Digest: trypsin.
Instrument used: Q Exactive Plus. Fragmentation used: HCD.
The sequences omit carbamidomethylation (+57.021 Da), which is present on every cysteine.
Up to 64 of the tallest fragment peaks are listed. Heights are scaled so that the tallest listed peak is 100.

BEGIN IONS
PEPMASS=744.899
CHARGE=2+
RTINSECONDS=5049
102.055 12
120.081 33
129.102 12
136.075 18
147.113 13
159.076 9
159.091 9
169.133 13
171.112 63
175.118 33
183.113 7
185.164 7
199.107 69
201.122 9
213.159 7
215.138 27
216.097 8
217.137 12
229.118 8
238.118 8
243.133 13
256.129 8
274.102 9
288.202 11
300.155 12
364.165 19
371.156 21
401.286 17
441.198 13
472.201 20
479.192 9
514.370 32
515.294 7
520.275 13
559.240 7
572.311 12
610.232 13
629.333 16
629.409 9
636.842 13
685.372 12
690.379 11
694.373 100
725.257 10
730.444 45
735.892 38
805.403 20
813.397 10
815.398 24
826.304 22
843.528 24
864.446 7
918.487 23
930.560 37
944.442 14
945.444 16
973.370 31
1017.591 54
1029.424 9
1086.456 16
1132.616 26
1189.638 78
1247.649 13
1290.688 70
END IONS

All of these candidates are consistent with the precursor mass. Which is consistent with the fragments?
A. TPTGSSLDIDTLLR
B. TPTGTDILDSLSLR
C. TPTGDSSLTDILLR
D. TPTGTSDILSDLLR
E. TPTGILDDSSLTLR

C, namely TPTGDSSLTDILLR.

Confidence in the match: very strong, 99%
Marked peaks:
694.373 y13^2+
1189.638 y11
1290.688 y12
199.107 b2
171.112 a2
1017.591 y9
730.444 y6
735.892 precursor-18^2+
930.560 y8
175.118 y1
514.370 y4
215.138 int(LT)
1132.616 y10
843.528 y7
371.156 int(PTGD)
472.201 b5
401.286 y3
636.842 y12-18^2+
685.372 y13-18^2+
300.155 b3
288.202 y2
274.102 int(TGD)
201.122 int(SL)
159.076 int(TG)
256.129 int(PTG)
229.118 int(DI)
238.118 int(PTG-18)
559.240 b6
183.113 int(SL-18)